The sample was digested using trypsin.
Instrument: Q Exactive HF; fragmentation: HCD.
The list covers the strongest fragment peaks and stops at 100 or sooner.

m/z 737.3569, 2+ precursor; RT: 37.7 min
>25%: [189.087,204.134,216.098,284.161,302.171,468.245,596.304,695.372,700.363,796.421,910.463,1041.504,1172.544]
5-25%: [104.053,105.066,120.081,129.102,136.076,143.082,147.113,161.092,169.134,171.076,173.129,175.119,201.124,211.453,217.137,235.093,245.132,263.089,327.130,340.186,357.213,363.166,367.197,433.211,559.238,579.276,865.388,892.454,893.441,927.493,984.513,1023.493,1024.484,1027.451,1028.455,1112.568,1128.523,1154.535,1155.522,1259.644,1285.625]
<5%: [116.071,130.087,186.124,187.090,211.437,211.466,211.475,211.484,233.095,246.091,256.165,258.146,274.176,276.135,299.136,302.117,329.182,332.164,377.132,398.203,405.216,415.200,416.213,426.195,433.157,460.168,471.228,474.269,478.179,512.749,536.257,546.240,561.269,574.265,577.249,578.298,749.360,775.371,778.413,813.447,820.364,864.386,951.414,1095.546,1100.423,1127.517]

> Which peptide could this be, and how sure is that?
TSIMMNTVQTYGK
Estimated confidence: 99%

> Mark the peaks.
104.053 [immonium M], 129.102 [y1-H2O], 130.087 [y1-NH3], 136.076 [immonium Y], 147.113 [y1], 161.092 [a2], 171.076 [b2-H2O], 173.129 [internal SI-CO], 186.124 [y2-H2O], 189.087 [b2], 201.124 [internal SI], 204.134 [y2], 216.098 [internal NT], 217.137 [internal IM-CO], 235.093 [internal MM-CO], 245.132 [internal IM], 246.091 [internal MN], 263.089 [internal MM], 274.176 [a3], 284.161 [b3-H2O], 302.171 [b3], 329.182 [internal TVQ], 332.164 [internal SIM], 367.197 [y3], 377.132 [internal MMN], 405.216 [a4], 415.200 [b4-H2O], 433.211 [b4], 468.245 [y4], 478.179 [internal MMNT], 546.240 [b5-H2O], 578.298 [y5-H2O], 579.276 [y5-NH3], 596.304 [y5], 695.372 [y6], 778.413 [y7-H2O], 796.421 [y7], 892.454 [y8-H2O], 893.441 [y8-NH3], 910.463 [y8], 1023.493 [y9-H2O], 1024.484 [y9-NH3], 1041.504 [y9], 1154.535 [y10-H2O], 1155.522 [y10-NH3], 1172.544 [y10], 1285.625 [y11]

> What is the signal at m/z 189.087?
You are looking at b2 at m/z 189.087, which corresponds to the first 2 residues (TS), charge 1+.

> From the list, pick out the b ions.
b2, b3 and b4.